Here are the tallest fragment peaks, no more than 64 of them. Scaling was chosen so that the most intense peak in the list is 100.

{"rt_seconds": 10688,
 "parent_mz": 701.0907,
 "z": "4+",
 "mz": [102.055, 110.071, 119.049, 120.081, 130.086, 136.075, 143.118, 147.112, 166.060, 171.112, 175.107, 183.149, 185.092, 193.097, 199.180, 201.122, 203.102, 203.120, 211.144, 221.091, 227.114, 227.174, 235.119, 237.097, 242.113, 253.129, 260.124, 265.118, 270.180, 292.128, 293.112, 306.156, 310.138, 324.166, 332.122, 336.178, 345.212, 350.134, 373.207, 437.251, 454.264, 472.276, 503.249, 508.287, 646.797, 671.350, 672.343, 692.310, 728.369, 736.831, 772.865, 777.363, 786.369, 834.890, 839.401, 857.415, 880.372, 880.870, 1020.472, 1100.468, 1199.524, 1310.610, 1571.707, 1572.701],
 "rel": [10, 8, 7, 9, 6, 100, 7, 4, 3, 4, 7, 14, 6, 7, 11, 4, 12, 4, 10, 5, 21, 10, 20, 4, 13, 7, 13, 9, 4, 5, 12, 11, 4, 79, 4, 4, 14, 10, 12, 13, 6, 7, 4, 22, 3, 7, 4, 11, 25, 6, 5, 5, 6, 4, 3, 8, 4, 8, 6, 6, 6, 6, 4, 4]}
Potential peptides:
- TTGIVMDSGDGVTHTVPIYEGYALPHA (prob. 99%)
Precursor mass error: -1.5 ppm
Explained intensity: 81%
Cleavages seen: 15 of 26
Annotation: immonium E = 102.055 | immonium H = 110.071 | immonium Y = 136.075 | internal-GI-CO = 143.118 | internal-GI = 171.112 | a2 = 175.107 | internal-PI-CO = 183.149 | b2-H2O = 185.092 | internal-GY-CO = 193.097 | internal-VT = 201.122 | b2 = 203.102 | internal-PI = 211.144 | internal-GY = 221.091 | y2 = 227.114 | internal-PH = 235.119 | b3-H2O = 242.113 | b3 = 260.124 | internal-YE-CO = 265.118 | internal-GIV = 270.180 | internal-GYA = 292.128 | internal-YE = 293.112 | y3-H2O = 306.156 | y3 = 324.166 | internal-YEG-H2O = 332.122 | y6++ = 336.178 | a4 = 345.212 | internal-YEG = 350.134 | b4 = 373.207 | y4 = 437.251 | b5-H2O = 454.264 | b5 = 472.276 | internal-PIYE = 503.249 | y5 = 508.287 | y6 = 671.350 | y7 = 728.369 | b15++ = 736.831 | y22+++ = 777.363 | b16++ = 786.369 | b17++ = 834.890 | y8-H2O = 839.401 | y8 = 857.415 | y9 = 1020.472

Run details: The origin of the sample is Homo sapiens. How were the ions fragmented? By HCD.